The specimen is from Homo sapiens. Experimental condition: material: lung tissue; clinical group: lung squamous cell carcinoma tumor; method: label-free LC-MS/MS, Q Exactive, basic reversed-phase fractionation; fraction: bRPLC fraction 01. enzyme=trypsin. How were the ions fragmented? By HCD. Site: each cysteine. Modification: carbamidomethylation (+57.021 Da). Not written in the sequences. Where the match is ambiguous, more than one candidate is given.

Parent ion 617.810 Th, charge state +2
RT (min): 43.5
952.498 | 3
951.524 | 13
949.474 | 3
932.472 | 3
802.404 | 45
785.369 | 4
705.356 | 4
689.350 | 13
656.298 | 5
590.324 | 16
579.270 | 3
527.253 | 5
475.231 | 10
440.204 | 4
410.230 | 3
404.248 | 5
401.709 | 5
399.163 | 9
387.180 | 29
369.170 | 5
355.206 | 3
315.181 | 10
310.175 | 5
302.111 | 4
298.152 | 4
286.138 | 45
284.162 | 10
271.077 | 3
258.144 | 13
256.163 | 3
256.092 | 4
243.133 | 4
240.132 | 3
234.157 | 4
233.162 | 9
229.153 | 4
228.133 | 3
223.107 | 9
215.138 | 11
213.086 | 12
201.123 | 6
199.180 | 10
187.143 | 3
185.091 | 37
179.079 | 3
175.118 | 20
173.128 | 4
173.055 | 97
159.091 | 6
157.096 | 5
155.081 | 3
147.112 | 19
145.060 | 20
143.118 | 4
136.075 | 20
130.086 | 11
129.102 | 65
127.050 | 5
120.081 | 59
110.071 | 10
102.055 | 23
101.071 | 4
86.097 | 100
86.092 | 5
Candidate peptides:
1) [+43.0058]-ELFPDWKEK | confident
Modifications: carbamylation on the N-terminus
Molecular formula: C58H83N13O17
Calculated mass: 1233.6030 Da
Intensity explained: 69%
Bonds covered: 7 of 8
Protein: Electron transfer flavoprotein-ubiquinone oxidoreductase, mitochondrial (ETFDH, Q16134)
Location: 126-134
Stretches of unproven order: K7-E8
Peak assignments:
86.097 imm L/I
173.055 b1
129.102 y1-H2O
120.081 imm F
802.404 y6
286.138 b2
185.091 int. PD-CO
102.055 imm E
145.060 a1
147.112 y1
590.324 y4
258.144 a2
213.086 int. PD
130.086 y1-NH3
315.181 int. WK
399.163 int. PDW
159.091 imm W
404.248 y3
656.298 int. PDWKE
401.709 y6++
705.356 y5
302.111 int. DW
949.474 y7